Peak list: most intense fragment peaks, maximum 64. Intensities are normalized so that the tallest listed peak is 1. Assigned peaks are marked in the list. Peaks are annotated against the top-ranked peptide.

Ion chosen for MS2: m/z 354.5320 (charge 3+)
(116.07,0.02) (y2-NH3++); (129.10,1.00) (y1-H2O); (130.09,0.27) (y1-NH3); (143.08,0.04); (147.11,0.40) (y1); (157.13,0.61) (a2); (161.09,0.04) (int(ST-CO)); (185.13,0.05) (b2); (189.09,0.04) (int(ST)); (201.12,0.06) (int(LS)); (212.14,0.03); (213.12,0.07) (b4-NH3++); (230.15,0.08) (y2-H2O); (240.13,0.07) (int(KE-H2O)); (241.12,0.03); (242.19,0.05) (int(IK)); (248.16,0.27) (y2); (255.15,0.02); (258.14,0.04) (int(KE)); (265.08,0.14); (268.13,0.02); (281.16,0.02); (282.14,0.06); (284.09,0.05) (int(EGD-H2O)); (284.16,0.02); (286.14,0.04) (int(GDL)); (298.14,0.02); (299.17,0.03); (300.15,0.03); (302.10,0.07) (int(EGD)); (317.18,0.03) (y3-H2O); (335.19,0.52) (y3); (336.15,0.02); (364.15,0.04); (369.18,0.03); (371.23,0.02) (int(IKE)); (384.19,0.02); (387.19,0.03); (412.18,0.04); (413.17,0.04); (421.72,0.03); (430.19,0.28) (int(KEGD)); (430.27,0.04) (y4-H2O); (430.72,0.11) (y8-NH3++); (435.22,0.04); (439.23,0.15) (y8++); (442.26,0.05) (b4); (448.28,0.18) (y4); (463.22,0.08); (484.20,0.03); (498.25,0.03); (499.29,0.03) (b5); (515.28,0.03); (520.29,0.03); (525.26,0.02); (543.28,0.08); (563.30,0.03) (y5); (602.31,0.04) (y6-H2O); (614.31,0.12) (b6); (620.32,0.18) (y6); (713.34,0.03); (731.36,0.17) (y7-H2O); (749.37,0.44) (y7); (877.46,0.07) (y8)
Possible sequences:
1. AIKEGDLSTK: 99%
PTMs: none
Molecular formula: C45H80N12O17
Calculated mass: 1060.5764 Da
Source protein: Protein-glutamine gamma-glutamyltransferase 2 (TGM2, P21980)
Position in protein: 378-387
Organism: Homo sapiens
Precursor neutral mass: 1060.574 Da
Residues whose order the peaks leave open: A1-I2

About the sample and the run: organism=Homo sapiens. Recorded for this sample: clinical group: histologically normal; time: adult; material: gallbladder; extract: basic reversed-phase peptide fractionation; method: basic reversed-phase fractionation, LTQ Orbitrap Elite; fraction: 17. The peptides come from proteins digested with trypsin. Fragmentation by HCD.